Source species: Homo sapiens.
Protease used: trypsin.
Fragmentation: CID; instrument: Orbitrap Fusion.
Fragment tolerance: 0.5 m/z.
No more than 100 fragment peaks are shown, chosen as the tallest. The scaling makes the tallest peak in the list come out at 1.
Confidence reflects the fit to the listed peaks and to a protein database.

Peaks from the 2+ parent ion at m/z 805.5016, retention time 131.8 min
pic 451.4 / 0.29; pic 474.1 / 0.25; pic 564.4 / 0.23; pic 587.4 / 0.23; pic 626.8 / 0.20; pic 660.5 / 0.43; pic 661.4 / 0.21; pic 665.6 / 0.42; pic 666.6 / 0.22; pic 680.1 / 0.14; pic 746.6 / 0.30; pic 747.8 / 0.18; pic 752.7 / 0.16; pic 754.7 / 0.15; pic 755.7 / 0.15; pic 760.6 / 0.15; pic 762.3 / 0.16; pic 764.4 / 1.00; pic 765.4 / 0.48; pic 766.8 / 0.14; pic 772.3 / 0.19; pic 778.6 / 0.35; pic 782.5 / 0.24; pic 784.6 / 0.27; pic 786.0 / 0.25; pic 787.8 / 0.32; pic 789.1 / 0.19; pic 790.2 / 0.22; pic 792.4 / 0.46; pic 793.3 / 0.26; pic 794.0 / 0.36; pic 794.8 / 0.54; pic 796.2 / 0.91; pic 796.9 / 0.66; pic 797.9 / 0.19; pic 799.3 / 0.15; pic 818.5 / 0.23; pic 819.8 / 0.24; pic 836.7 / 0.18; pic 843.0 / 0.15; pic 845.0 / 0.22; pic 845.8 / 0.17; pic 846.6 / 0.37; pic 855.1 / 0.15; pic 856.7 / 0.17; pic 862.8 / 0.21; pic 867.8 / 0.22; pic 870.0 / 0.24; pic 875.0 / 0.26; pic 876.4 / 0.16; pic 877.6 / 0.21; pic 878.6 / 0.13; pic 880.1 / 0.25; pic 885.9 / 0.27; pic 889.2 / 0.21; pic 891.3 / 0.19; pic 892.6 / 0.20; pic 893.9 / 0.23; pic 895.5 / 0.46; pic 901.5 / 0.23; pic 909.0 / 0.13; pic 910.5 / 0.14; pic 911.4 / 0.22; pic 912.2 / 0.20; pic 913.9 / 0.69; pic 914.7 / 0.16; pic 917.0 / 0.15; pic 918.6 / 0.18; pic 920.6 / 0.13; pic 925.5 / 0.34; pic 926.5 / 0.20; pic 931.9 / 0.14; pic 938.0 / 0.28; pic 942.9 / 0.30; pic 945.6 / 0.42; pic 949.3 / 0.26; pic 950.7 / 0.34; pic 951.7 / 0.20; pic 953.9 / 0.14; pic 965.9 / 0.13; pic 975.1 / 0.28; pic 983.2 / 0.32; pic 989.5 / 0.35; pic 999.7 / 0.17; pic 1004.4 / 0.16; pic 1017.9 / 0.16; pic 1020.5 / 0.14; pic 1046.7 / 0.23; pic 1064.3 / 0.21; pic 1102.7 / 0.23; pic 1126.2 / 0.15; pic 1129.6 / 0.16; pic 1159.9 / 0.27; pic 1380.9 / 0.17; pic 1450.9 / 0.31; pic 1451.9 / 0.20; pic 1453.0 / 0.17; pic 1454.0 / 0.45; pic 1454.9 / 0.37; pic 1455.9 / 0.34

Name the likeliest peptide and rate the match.
[TMTpro]-GQGLWVTLK[TMTpro] - 95%

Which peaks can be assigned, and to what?
451.4 y1; 564.4 y2; 665.6 y3; 764.4 y4; 950.7 y5; 660.5 b4; 846.6 b5; 945.6 b6; 746.6 y4-H2O; 1102.7 y7-H2O; 1046.7 b7 or y6-NH3; 661.4 b4 iso1; 666.6 y3 iso1; 765.4 y4 iso1; 951.7 y5 iso1